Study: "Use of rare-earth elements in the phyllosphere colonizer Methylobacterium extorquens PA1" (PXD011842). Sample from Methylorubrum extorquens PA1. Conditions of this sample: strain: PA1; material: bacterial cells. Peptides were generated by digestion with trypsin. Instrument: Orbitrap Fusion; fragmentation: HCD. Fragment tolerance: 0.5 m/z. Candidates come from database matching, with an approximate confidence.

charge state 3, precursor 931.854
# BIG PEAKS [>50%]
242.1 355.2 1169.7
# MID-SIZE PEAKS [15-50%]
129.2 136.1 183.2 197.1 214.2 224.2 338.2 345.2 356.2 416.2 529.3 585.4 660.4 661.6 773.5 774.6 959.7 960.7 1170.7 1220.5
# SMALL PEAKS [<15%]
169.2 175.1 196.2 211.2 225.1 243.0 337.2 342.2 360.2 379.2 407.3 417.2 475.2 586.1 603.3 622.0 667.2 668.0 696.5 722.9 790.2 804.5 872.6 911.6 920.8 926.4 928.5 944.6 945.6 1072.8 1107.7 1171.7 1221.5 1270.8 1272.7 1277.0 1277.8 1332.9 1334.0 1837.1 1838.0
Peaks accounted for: y1 (175.1), y3 (345.2), y4 (416.2), y5 (529.3), y6 (660.4), y7 (773.5), y8 (872.6), y9 (959.7), y10 (1072.8), y11 (1169.7), y11^2 (585.4), y12 (1332.9), y12^2 (667.2), y16 (1837.1), y21^2 (1220.5), y22^2 (1277.0), b2 (242.1), b3 (355.2), b2-H2O (224.2), b3-H2O (337.2), b3-NH3 (338.2), b6-H2O (696.5), a2 (214.2), b12-NH3^2 or b12-H2O^2 (722.9), immonium Y (136.1), b3 isotope (356.2), y7 isotope (774.6), y9 isotope (960.7), y11 isotope (1170.7), y12 isotope (1334.0), y16 isotope (1838.0)
Best match: QLLPVYDKPMIYYPISVLMLAGIR (prob. 99%)
PTMs: none
Chemical formula: C133H213N29O32S2
Monoisotopic mass: 2792.5373 Da
Backbone bonds with an ion: 14 of 23
Observed mass: 2792.540 Da
Order not shown by the fragments: Q1-L2, P4-K8, P9-Y12, G22-I23